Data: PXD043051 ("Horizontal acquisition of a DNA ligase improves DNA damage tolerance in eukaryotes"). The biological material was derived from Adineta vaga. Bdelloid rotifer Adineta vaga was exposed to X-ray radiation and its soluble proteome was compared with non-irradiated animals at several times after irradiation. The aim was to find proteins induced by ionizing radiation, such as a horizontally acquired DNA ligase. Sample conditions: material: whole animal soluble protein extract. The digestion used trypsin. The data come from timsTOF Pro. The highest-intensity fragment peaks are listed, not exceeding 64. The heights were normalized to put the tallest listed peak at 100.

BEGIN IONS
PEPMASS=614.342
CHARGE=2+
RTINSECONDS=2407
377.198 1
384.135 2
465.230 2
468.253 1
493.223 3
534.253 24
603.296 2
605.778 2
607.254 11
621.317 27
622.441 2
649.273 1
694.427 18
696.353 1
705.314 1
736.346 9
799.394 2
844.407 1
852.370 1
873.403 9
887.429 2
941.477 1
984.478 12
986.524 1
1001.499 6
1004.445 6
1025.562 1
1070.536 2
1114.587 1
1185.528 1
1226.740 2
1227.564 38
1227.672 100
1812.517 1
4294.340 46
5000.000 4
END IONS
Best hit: LIPVRDPMMR 90%
Modifications: none
Calculated monoisotopic mass: 1226.6628 Da
Explained intensity: 47%
Bonds covered: 4 of 9
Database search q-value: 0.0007
Order not shown by the fragments: P3-R5, P7-R10
Peak labels:
y4 534.253
y5 649.273
y8 1001.499
y9 1114.587
b6 694.427
y7-17 887.429
y8-17 984.478
precursor 1227.672